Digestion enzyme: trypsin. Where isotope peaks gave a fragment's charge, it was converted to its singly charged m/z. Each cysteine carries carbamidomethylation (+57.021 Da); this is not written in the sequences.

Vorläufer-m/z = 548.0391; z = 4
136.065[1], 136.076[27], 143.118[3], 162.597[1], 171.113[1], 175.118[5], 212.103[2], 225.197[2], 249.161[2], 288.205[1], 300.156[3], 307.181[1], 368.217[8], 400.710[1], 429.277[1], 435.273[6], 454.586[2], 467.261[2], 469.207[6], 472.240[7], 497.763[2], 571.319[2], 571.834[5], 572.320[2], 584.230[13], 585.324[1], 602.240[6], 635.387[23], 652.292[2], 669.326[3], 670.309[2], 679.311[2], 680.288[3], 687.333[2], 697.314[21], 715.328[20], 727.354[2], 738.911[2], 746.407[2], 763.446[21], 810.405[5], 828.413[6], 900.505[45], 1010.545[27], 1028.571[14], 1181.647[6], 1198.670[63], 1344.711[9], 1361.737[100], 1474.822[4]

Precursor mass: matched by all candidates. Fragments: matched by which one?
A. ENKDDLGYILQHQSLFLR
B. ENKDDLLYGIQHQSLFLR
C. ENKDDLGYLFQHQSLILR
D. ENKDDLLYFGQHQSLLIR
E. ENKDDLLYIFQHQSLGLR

Answer: B, ENKDDLLYGIQHQSLFLR. Ion matches (b and y): 11 for A, 15 for B, 6 for C, 9 for D and 9 for E.

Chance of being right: 99%
Peak assignments: 136.076 = immonium Y, 143.118 = int. GI-CO, 171.113 = int. GI, 175.118 = y1, 288.205 = y2, 435.273 = y3, 454.586 = y11+++, 469.207 = b4-H2O, 472.240 = int. KDDL, 571.319 = y9++, 584.230 = b5-H2O, 602.240 = b5, 635.387 = y5, 687.333 = a6, 697.314 = b6-H2O, 715.328 = b6, 746.407 = y6-NH3, 763.446 = y6, 810.405 = b7-H2O, 828.413 = b7, 900.505 = y7, 1010.545 = y8-H2O, 1028.571 = y8, 1181.647 = y10-NH3, 1198.670 = y10, 1344.711 = y11-NH3, 1361.737 = y11, 1474.822 = y12